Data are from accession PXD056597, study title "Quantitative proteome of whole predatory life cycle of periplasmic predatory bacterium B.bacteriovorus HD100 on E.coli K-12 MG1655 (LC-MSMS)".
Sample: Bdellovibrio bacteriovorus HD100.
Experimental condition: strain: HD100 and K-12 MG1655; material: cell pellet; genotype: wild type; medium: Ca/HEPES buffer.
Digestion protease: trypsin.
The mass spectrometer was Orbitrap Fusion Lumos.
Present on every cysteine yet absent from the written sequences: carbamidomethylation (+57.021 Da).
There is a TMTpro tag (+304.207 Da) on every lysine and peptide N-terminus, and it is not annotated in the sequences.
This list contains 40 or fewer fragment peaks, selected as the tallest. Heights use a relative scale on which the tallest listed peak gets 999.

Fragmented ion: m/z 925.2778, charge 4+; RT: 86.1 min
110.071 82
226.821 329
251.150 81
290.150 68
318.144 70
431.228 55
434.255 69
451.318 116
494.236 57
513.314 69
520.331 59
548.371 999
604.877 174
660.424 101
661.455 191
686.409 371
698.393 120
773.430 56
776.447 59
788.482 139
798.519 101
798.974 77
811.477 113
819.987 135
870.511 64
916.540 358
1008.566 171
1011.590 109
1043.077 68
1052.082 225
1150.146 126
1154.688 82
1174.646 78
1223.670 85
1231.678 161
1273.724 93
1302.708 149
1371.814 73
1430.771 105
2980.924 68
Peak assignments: {"451.318": "y(1) +K", "548.371": "y(2) +P", "661.455": "y(3) +L", "798.519": "y(4) +H", "520.331": "y(7) 2+ +GAI", "434.255": "b(1) +E", "776.447": "b(4) +QTI", "604.877": "b(5) 2+ +K", "1371.814": "b(6) +Y", "686.409": "b(6) 2+", "819.987": "b(9) 2+ +PGL", "870.511": "b(10) 2+ +T", "1008.566": "b(12) 2+ +FE", "1052.082": "b(13) 2+ +S", "1150.146": "b(15) 2+ +PV", "1223.670": "b(16) 2+ +F", "811.477": "b(9)-NH3 2+", "1043.077": "b(13)-H2O 2+", "251.150": "int. IH", "318.144": "int. YPG", "431.228": "int. YPGL", "110.071": "imm. H"}
Top candidate: EQTIKYPGLTFESPVFVNGAIHLPK [90%]
Mods: only the fixed ones
Elemental formula: C155[13C]21H276N34[15N]6O45
Calculated mass: 3697.1065 Da
Precursor error: -6.6 ppm
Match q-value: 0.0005
From protein: Uncharacterized protein (Bd2726, Q6MJP4)
Observed mass: 3697.082 Da
Residues the ladder does not order: Q2-I4, P7-L9, F11-E12, P14-V15, V17-N18, G19-I21
Probably co-isolated: ELLQQPGYIQAGYSLLNAPVAAR (3+), giving y(5) 513.314, b(3) 660.424, y(7) 698.393, b(4) 788.482, b(5) 916.540, y(10) 1011.590, y(12) 1231.678, y(13) 1302.708, y(14) 1430.771